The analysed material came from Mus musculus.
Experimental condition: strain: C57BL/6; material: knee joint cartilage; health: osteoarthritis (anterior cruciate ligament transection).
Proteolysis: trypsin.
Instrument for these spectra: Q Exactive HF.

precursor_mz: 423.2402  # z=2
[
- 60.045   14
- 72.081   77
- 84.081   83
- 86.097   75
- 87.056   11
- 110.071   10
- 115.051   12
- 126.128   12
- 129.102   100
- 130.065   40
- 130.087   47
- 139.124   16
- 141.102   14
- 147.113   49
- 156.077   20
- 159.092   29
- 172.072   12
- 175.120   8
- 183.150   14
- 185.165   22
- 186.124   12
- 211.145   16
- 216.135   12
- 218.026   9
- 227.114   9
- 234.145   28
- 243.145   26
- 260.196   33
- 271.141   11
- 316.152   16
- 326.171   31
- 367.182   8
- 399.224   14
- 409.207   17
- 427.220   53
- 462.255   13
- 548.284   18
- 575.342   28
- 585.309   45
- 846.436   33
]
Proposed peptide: GGGVISDLK
Match confidence: 99%
PTMs: none
Bond coverage: 6 of 8
Organism: Mus musculus
Order taken from the database: S6-D7
Peak assignments: 60.045 immonium S, 72.081 immonium V, 84.081 immonium K-NH3, 86.097 immonium L/I, 87.056 a2, 115.051 b2, 129.102 y1-H2O, 130.087 y1-NH3, 147.113 y1, 172.072 b3, 243.145 a4, 260.196 y2, 271.141 b4, 316.152 int ISD, 462.255 y4, 575.342 y5